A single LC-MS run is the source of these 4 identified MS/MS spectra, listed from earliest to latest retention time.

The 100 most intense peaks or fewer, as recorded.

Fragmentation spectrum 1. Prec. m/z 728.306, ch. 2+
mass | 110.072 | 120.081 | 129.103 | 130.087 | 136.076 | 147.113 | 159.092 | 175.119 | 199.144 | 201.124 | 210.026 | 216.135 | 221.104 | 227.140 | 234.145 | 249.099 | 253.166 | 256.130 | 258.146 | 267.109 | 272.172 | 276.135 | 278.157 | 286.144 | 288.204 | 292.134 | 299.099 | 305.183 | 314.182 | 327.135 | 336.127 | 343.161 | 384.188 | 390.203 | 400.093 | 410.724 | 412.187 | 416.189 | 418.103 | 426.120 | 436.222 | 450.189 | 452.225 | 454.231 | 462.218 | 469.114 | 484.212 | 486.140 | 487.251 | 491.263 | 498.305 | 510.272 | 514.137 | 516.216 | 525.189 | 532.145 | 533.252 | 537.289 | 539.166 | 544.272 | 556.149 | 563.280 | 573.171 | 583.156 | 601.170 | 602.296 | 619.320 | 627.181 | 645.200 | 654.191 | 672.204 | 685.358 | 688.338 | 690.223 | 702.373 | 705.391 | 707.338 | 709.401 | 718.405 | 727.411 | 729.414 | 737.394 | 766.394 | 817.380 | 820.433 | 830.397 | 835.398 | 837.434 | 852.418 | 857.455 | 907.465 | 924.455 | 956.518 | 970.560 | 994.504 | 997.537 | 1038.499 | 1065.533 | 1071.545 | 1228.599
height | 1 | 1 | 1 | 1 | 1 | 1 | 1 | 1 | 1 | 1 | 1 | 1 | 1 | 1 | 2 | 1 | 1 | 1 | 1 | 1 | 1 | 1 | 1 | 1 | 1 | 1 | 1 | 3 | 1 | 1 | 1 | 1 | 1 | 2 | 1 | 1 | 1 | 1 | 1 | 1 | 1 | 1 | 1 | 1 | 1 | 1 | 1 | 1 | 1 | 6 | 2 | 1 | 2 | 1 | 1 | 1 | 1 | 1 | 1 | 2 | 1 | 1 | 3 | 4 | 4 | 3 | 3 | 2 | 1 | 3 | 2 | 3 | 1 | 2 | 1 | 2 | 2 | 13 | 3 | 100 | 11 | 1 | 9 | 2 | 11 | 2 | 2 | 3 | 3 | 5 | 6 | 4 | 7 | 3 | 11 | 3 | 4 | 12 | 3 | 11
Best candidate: EHC(+47.98)NSAFQWASK - 90%
Elemental formula: C61H86N18O22S
Species: Toxoplasma gondii
Observed mass: 1454.597 Da
Matched peaks:
ion	m/z
y_1	147.113
y_2	234.145
y_3	305.183
y_4	491.263
y_5	619.320
y_6	766.394
y_7	837.434
y_8	924.455
y_9	1038.499
b_2	267.109
b_3	418.103
b_4	532.145
b_6	690.223
y_1-H2O	129.103
y_1-NH3	130.087
y_2-H2O	216.135
y_5-NH3	602.296
b_2-H2O	249.099
b_3-H2O	400.093
b_4-H2O	514.137
b_5-H2O	601.170
b_6-H2O	672.204
FQW internal	462.218
AFQW internal	533.252
H immonium	110.072
F immonium	120.081
W immonium	159.092

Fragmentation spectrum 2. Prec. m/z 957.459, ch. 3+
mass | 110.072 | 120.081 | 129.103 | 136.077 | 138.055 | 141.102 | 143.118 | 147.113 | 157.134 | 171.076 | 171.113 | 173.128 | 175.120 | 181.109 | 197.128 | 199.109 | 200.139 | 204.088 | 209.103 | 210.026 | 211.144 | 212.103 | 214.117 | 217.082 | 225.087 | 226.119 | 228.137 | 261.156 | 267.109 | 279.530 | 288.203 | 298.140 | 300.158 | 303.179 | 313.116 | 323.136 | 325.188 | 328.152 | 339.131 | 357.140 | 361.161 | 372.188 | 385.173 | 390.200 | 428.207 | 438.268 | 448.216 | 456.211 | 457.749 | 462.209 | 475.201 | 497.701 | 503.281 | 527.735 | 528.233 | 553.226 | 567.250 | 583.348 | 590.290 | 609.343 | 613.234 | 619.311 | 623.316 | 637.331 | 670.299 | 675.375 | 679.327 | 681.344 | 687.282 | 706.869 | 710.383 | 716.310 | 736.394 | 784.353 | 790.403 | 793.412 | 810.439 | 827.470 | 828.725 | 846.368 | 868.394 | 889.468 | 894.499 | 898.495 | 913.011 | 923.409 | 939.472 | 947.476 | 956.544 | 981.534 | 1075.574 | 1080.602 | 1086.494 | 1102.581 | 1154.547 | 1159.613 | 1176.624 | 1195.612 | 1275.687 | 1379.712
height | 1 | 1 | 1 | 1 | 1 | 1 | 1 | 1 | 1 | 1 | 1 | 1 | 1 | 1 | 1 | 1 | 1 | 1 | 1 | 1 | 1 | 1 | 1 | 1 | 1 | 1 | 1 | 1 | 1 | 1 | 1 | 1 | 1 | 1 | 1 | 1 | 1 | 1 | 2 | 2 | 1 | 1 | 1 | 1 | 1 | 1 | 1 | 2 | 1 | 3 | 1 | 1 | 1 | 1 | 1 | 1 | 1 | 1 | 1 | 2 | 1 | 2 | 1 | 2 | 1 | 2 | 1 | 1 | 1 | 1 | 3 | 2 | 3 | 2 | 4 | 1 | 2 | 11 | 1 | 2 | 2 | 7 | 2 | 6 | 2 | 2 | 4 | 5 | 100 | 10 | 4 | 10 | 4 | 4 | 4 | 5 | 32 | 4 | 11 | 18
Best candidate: HAHEPDVHMYTGNPSDVSALTTFVSR selected as M+2 - 95%
Elemental formula: C124H186N36O41S
Species: Toxoplasma gondii
Observed mass: 2869.355 Da (M+2 peak)
Matched peaks:
ion	m/z
y_1	175.120
y_6	710.383
y_8	894.499
y_9	981.534
y_10	1080.602
y_13	1379.712
b_2	209.103
b_4	475.201
b_6	687.282
b_8	923.409
b_8^2	462.209
b_9^2	527.735
b_3-H2O	328.152
H immonium	110.072
F immonium	120.081
Y immonium	136.077
b_9^2 iso1	528.233

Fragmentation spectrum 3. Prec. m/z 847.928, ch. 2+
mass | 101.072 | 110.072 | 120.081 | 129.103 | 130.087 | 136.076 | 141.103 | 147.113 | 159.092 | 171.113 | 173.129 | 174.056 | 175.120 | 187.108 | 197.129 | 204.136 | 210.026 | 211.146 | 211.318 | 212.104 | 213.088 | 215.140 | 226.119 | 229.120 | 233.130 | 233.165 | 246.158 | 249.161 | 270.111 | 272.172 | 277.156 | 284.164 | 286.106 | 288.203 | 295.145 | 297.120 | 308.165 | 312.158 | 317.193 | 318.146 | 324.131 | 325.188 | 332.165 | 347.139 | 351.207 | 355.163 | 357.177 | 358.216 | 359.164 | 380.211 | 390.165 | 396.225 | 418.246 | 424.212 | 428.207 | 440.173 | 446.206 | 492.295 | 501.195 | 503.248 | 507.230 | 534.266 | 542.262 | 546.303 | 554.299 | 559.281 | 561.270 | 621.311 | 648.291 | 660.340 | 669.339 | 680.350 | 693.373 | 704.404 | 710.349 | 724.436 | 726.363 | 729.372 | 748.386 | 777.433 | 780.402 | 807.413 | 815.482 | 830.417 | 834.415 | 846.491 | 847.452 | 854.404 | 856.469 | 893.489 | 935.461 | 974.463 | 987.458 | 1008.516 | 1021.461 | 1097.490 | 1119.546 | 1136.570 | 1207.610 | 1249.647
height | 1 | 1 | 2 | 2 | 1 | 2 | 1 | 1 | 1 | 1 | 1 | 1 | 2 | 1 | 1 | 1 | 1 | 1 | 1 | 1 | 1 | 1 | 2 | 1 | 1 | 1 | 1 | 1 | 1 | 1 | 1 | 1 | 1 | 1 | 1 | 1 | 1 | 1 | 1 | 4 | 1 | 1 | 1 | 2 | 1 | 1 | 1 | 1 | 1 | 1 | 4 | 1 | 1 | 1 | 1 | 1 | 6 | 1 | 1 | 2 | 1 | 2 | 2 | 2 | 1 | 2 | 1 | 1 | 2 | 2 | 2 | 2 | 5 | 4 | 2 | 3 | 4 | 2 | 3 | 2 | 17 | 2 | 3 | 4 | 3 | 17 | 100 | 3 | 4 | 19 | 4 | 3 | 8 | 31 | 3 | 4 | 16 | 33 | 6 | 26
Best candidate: VW(+31.99)QLQDLSFQTAAR - 90%
Elemental formula: C75H115N21O24
Species: Homo sapiens
Observed mass: 1693.841 Da
Matched peaks:
ion	m/z
y_1	175.120
y_2	246.158
y_3	317.193
y_4	418.246
y_5	546.303
y_6	693.373
y_7	780.402
y_8	893.489
y_9	1008.516
y_10	1136.570
y_11	1249.647
b_2	318.146
b_3	446.206
y_10-NH3	1119.546
y_12-H2O^2	680.350
b_4-NH3	542.262
b_5-H2O	669.339
DL internal	229.120
W(+31.99)Q internal	347.139
LQD internal	357.177
Q immonium	101.072
F immonium	120.081
W immonium	159.092

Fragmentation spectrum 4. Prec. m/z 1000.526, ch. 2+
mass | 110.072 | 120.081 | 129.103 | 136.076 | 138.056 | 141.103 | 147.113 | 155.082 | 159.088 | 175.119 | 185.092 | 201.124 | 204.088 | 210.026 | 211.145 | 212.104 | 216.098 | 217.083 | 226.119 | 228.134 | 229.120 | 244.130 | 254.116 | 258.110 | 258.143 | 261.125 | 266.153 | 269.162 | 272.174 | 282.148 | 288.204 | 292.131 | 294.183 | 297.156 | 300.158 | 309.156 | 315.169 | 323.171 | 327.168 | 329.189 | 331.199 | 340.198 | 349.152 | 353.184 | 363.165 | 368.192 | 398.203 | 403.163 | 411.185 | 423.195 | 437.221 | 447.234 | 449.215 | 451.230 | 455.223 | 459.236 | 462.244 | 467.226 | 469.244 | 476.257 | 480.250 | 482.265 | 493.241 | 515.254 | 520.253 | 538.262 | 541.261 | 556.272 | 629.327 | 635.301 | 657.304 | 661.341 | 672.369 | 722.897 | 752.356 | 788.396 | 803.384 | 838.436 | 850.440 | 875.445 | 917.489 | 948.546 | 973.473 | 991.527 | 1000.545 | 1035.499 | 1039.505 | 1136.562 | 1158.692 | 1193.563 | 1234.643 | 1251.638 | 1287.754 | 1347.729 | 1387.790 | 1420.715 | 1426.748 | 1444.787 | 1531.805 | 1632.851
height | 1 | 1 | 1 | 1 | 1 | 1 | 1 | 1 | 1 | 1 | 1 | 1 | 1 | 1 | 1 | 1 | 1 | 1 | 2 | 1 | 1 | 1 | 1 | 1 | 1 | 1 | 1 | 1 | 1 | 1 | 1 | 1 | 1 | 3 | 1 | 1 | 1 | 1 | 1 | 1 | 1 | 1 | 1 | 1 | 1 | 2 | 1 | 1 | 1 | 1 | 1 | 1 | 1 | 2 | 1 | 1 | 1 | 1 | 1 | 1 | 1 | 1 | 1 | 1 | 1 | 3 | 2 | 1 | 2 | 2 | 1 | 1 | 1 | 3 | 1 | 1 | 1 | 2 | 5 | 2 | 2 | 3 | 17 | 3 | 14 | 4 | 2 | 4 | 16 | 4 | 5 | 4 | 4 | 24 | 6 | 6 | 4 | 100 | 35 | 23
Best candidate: PGAAATSPPSSLLSSSLFGPR - 90%
Elemental formula: C88H142N24O29
Observed mass: 1999.037 Da
Matched peaks:
ion	m/z
y_1	175.119
y_2	272.174
y_3	329.189
y_4	476.257
y_8	850.440
y_13	1347.729
y_14	1444.787
y_14^2	722.897
y_15	1531.805
y_16	1632.851
b_2	155.082
b_3	226.119
b_4	297.156
b_5	368.192
b_6	469.244
b_7	556.272
y_4-NH3	459.236
y_14-H2O	1426.748
b_6-H2O	451.230
b_7-H2O	538.262
a_4	269.162
a_5	340.198
parent-H2O^2	991.527
SP internal	185.092
SL internal	201.124
AAT internal	244.130
SPP internal	282.148
AAAT internal	315.169
PPSSL internal	482.265
F immonium	120.081

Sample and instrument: Organisms in this study: Homo sapiens and Toxoplasma gondii RH. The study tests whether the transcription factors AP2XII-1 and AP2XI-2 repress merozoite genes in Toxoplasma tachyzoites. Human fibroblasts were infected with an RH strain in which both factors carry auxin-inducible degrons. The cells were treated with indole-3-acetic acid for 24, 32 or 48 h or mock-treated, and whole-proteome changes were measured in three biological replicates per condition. Recorded for this sample: strain: RH AP2XII-1 mAID / AP2XI-2 mAID; material: infected human foreskin fibroblast cells; genotype: AP2XII-1 and AP2XI-2 conditional double knockdown (auxin-inducible degron); treatment: indole-3-acetic acid (AP2 depletion); time: 48 h; medium: DMEM with 10% fetal bovine serum. Enzyme: trypsin. Measurements were performed with Q Exactive HF as the instrument.